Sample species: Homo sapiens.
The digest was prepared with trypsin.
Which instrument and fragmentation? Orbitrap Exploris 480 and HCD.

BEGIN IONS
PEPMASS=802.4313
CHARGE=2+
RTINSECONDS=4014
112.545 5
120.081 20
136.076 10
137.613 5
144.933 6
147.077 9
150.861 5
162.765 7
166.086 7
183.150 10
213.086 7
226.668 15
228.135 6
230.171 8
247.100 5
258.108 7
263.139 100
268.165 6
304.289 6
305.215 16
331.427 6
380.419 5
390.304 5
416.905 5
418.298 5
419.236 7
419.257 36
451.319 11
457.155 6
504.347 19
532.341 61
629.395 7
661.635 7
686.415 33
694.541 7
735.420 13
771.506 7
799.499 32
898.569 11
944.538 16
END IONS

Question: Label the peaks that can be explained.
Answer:
m/z 166.086: y(1)
m/z 263.139: y(2)
m/z 419.257: b(1)
m/z 532.341: b(2)
m/z 629.395: b(3)
m/z 686.415: b(4)
m/z 799.499: b(5)
m/z 898.569: b(6)
m/z 504.347: a(2)
m/z 771.506: a(5)
m/z 228.135: int(VQ)
m/z 258.108: int(QE)
m/z 268.165: int(LPG)
m/z 120.081: F immonium
m/z 305.215: tag ion

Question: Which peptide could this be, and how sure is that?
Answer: {"(+304.21)-NLPGLVQEGEPF": "very strong"}

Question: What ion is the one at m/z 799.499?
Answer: The m/z 799.499 peak is b(5), meaning the first 5 residues (NLPGL), charge 1+.

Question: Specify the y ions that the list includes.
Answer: y1 and y2.

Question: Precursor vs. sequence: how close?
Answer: The deviation from the calculated m/z of 802.4362 is -6.1 ppm.

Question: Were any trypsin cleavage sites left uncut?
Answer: None present.